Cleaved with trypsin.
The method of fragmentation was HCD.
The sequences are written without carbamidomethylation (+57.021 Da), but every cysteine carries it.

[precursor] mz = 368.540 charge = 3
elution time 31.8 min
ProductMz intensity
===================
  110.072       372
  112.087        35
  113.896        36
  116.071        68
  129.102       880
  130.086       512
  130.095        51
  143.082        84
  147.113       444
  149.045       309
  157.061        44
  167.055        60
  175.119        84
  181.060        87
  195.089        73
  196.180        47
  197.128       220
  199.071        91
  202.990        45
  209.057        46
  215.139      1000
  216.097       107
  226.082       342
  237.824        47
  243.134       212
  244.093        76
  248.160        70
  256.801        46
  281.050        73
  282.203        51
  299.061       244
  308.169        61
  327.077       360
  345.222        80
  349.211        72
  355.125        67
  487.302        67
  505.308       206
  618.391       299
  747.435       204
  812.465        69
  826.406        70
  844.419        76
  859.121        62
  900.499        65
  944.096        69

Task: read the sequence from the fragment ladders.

Neutral mass 1102.598 Da (precursor m/z 368.540, 3+).

In the y series, reading runs from the C-terminus and begins at water plus a proton (19.018):
y1 147.113: +128.095 = K
y2 248.160: +101.047 = T
y3 349.211: +101.051 = T
y4 505.308: +156.097 = R
y5 618.391: +113.083 = L/I
y6 747.435: +129.044 = E
Last y ion to whole peptide (MH+): 356.17 = an unassigned stretch

What the steps support is {356.17}ELRTTK; they leave the rest open. Mass does not tell L from I, so L stands for either.

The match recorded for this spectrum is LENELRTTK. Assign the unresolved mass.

LEN weighs 356.170, for the gap of 356.17.
The whole peptide comes to 1102.598 Da, against 1102.598 measured.

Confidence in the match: 0.99
Fragment annotation:
| m/z | ion |
|---|---|
| 112.09 | R-NH3 immonium |
| 116.07 | y2-NH3^2 |
| 129.10 | y1-H2O |
| 130.09 | y1-NH3 |
| 147.11 | y1 |
| 215.14 | a2 |
| 216.10 | internal EN-CO |
| 226.08 | internal EN-H2O |
| 243.13 | b2 |
| 244.09 | internal EN |
| 248.16 | y2 |
| 349.21 | y3 |
| 487.30 | y4-H2O |
| 505.31 | y4 |
| 618.39 | y5 |
| 747.44 | y6 |